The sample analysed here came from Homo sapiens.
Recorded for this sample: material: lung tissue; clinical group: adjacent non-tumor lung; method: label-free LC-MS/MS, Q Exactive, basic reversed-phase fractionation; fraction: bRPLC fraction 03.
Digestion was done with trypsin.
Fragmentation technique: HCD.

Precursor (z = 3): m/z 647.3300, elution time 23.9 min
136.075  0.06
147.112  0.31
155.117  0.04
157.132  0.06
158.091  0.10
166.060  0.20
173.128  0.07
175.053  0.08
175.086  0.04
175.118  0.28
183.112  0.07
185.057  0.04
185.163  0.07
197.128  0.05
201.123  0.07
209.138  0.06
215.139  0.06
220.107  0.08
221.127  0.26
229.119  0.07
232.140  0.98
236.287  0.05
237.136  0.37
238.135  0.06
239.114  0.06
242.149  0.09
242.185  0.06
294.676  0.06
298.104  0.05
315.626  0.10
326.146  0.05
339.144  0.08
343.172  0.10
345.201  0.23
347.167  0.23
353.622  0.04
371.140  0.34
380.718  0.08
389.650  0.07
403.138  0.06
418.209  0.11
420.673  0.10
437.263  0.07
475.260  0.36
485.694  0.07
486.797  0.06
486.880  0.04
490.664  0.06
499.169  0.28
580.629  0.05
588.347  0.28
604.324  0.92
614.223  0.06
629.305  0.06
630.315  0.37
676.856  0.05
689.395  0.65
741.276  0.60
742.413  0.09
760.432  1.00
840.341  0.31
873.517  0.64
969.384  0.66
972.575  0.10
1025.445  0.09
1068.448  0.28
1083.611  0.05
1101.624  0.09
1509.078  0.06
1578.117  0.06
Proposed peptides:
1. (ac)-GTHC(cam)NQVEVIATLKDGR (confidence 99%)
Mods: acetylation on the N-terminus and carbamidomethylation on C4
Chemical formula: C80H134N26O28S
Calculated monoisotopic mass: 1938.9582 Da
Precursor mass error: +5.2 ppm
Bonds covered: 11 of 16
Protein: Platelet basic protein (PPBP, P02775)
Location: 86-102
Observed mass: 1938.968 Da
Annotation: y1-NH3+ 158.091, y1+ 175.118, int. TL-H2O 197.128, int. VE-CO 201.123, int. TL 215.139, int. VE 229.119, y2+ 232.140, y4++ 238.135, int. TH 239.114, int. LK 242.185, y5++ 294.676, b5-NH3++ 298.104, y6++ 345.201, y3+ 347.167, y7++ 380.718, int. C(cam)NQ 403.138, y8++ 437.263, y4+ 475.260, y9++ 486.797, y15+++ 580.629, y5+ 588.347, y6+ 689.395, y7-H2O+ 742.413, y7+ 760.432, y8+ 873.517, y9+ 972.575, y10-H2O+ 1083.611, y10+ 1101.624